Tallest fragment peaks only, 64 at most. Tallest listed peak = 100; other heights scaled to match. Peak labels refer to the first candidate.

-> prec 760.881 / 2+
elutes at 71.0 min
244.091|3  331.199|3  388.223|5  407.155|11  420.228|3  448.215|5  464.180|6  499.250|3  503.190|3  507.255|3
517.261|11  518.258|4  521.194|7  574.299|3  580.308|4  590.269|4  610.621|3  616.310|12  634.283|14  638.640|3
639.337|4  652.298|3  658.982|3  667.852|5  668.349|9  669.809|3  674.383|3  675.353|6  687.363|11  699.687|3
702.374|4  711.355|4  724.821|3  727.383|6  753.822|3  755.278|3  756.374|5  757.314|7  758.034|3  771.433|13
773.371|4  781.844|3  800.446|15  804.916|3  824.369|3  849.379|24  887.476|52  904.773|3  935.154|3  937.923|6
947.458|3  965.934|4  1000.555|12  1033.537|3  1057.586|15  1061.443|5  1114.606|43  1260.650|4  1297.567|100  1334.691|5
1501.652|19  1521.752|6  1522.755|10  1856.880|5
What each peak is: 244.091 [b3] | 331.199 [y3] | 388.223 [y4] | 407.155 [b4] | 464.180 [b5] | 499.250 [y5-H2O] | 503.190 [b6-H2O] | 517.261 [y5] | 521.194 [b6] | 634.283 [b7] | 639.337 [y13^2] | 667.852 [y14^2] | 687.363 [y7] | 800.446 [y8] | 887.476 [y9] | 1000.555 [y10] | 1057.586 [y11] | 1114.606 [y12] | 1260.650 [y13-NH3] | 1334.691 [y14]
Peptide candidates:
1) DAGYGGISLAVEGPSK	almost certain, 99%
Monoisotopic mass: 1519.7518 Da
Bonds covered: 11 of 15
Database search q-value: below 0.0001
From protein: Filamin-B (FLNB, O75369)
Organism: Homo sapiens
Residues whose order the peaks leave open: D1-A2, A10-V11, P14-K16

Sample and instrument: Taxonomy: Homo sapiens. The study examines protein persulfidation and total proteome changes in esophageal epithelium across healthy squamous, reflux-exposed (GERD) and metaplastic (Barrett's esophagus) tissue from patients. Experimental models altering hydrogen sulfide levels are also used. Experimental condition: material: esophageal biopsy. Proteins were subjected to digestion with trypsin. Instrument: timsTOF Pro 2.